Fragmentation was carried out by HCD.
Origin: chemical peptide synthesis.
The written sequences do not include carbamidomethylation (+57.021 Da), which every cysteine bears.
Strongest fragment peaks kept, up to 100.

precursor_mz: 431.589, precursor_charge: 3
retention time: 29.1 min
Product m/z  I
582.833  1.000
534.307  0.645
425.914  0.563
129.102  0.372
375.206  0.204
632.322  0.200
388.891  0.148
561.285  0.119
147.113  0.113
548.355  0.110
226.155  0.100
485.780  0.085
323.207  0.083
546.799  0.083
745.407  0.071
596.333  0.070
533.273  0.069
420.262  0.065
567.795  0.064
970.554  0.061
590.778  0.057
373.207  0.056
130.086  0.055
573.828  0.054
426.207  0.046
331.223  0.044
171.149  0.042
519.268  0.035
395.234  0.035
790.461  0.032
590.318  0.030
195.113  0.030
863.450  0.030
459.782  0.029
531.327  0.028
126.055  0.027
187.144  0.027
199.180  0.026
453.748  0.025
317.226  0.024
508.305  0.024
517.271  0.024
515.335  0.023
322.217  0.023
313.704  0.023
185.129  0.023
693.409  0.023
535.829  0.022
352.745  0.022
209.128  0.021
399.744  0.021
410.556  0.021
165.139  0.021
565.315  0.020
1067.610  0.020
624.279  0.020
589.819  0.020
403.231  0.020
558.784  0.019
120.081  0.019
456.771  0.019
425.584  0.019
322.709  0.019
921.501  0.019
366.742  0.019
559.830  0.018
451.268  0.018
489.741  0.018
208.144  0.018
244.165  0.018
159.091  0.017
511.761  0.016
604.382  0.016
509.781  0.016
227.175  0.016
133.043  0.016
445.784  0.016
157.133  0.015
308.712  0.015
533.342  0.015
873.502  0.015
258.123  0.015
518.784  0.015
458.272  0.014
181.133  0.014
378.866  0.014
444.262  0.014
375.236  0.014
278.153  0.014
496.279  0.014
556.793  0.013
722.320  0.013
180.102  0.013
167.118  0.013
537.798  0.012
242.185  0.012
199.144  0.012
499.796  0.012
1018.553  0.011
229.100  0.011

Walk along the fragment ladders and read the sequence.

Precursor neutral mass is 1291.745 Da (m/z 431.589, charge state 3+).

The y ladder begins at 19.018 (water plus a proton) and is read from the C-terminus:
y1 147.113: +128.095 = K
y2 278.153: +131.040 = M
y3 375.206: +97.053 = P
y4 561.285: +186.079 = W
y5 632.322: +71.037 = A
y6 745.407: +113.085 = L/I
y7 873.502: +128.095 = K
y8 970.554: +97.052 = P
y9 1067.610: +97.056 = P
Last y -> MH+ (whole peptide): 225.14 = possibly K + P

b series, N-terminal end first, starting from the mass of a proton (1.007):
b2 226.155: +225.148 = possibly K + P
b3 323.207: +97.052 = P
b4 420.262: +97.055 = P
b5 548.355: +128.093 = K

Reading, N- to C-terminus: [225.148]PPKLAWPMK (unresolved stretches are given as masses). I and L are not distinguished.

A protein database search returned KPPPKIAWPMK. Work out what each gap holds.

KP weighs 225.148, for the gap of 225.148.
Its calculated mass is 1291.747 Da, and the precursor gives 1291.745.

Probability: 99%
Fragment assignments:
147.113: y1
278.153: y2
375.206: y3
561.285: y4
632.322: y5
745.407: y6
373.207: y6++
873.502: y7
970.554: y8
485.780: y8++
1067.610: y9
534.307: y9++
582.833: y10++
388.891: y10+++
226.155: b2
323.207: b3
420.262: b4
548.355: b5
331.223: b6++
366.742: b7++
459.782: b8++
508.305: b9++
573.828: b10++
129.102: y1-H2O
130.086: y1-NH3
208.144: b2-H2O
209.128: b2-NH3
403.231: b4-NH3
531.327: b5-NH3
322.217: b6-H2O++
322.709: b6-NH3++
451.268: b8-NH3++
499.796: b9-NH3++
565.315: b10-NH3++
425.584: parent-H2O+++
425.914: parent-NH3+++
157.133: int. IA-CO
167.118: int. PP-CO
185.129: int. IA
195.113: int. PP
229.100: int. PM
242.185: int. KI
258.123: int. AW
533.342: int. PPPKI
604.382: int. PPPKIA
693.409: int. PPKIAW
159.091: W immonium